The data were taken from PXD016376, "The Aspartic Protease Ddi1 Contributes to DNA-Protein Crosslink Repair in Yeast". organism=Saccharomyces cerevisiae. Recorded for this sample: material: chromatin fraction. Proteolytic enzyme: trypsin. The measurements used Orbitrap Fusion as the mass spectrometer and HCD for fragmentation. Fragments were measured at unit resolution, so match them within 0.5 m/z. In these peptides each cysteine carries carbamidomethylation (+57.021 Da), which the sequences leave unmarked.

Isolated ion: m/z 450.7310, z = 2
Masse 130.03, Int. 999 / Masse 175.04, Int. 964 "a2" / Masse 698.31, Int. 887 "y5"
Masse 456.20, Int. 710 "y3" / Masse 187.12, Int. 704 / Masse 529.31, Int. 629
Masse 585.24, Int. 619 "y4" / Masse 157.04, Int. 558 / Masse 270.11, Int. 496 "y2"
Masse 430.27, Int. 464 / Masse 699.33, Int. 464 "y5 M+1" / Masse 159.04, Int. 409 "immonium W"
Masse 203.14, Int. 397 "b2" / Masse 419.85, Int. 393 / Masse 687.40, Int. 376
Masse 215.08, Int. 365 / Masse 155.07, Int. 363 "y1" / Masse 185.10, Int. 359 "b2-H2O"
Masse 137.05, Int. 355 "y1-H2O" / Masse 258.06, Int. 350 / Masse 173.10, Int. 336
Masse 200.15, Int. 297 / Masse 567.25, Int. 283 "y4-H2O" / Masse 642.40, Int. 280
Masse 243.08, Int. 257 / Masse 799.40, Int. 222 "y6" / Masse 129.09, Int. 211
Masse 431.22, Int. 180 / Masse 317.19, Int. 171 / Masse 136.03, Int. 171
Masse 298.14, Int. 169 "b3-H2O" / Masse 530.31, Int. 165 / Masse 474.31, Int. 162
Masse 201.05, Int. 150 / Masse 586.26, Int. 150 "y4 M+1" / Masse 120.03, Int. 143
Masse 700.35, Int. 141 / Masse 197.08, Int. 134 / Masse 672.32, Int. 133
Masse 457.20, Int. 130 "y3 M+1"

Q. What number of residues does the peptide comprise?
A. 7 residues.

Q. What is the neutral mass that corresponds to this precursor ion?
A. Computed: 899.447 Da. Method: (m/z − 1.00728) × 2.

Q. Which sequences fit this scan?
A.
* TTLEWDK(+8), 99%

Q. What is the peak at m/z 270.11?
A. That peak, m/z 270.11, is y2: the last 2 residues (DK), charge 1+.